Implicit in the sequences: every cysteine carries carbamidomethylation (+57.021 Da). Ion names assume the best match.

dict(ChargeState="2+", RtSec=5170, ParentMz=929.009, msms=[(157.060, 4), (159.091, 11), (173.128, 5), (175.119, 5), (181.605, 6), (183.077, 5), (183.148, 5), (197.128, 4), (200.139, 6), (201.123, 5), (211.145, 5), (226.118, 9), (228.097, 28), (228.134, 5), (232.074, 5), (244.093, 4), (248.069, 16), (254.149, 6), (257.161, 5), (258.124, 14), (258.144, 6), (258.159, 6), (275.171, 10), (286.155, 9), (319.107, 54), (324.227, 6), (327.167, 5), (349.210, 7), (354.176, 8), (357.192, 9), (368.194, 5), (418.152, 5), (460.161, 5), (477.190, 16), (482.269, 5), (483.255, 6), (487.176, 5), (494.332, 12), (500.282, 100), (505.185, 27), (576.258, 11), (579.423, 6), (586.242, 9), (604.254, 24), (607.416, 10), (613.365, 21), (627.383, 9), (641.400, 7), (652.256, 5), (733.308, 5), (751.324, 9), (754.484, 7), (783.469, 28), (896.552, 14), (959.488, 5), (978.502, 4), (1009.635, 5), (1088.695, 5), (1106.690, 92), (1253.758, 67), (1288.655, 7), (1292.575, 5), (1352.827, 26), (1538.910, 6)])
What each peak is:
mz,ion
275.171,y2 +QK
500.282,y4 +PQ
613.365,y5 +L
783.469,y7 +GI
896.552,y8 +L
1009.635,y9 +L
1106.690,y10 +P
1253.758,y11 +F
627.383,y11++
1352.827,y12 +V
1538.910,y13 +W
248.069,b2 +SC
319.107,b3 +A
505.185,b4 +W
604.254,b5 +V
751.324,b6 +F
257.161,y2-H2O
258.144,y2-NH3
482.269,y4-H2O
483.255,y4-NH3
487.176,b4-H2O
586.242,b5-H2O
733.308,b6-H2O
477.190,a4
576.258,a5
183.148,internal PL-CO
211.145,internal PL
226.118,internal PQ
232.074,internal CA
258.124,internal AW
258.159,internal WV-CO
286.155,internal WV
324.227,internal PLL
354.176,internal PQQ
357.192,internal AWV
418.152,internal CAW
494.332,internal PLLGI
607.416,internal PLLGIL
159.091,immonium W
ID: SCAWVFPLLGILPQQK (99%)
PTMs: only the fixed ones | Share of listed intensity explained: 82% | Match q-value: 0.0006 | Source protein: Elongation factor 1-gamma (eEF1gamma, Q9NJH0) | Observed mass: 1856.003 Da | Specificity: one end was not made by the enzyme | Order not fixed by the main ion series: S1-C2, G10-I11, P13-Q14, Q15-K16

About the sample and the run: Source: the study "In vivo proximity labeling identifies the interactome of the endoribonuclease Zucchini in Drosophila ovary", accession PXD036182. The sample was sourced from Drosophila melanogaster. Conditions of this sample: material: ovary; genotype: transgenic Zucchini-TurboID; treatment: bait: Zucchini-TurboID; extract: streptavidin-enriched biotinylated peptides. Proteins were cut into peptides with trypsin. Mass spectrometer: Orbitrap Eclipse. Fragmentation method: HCD.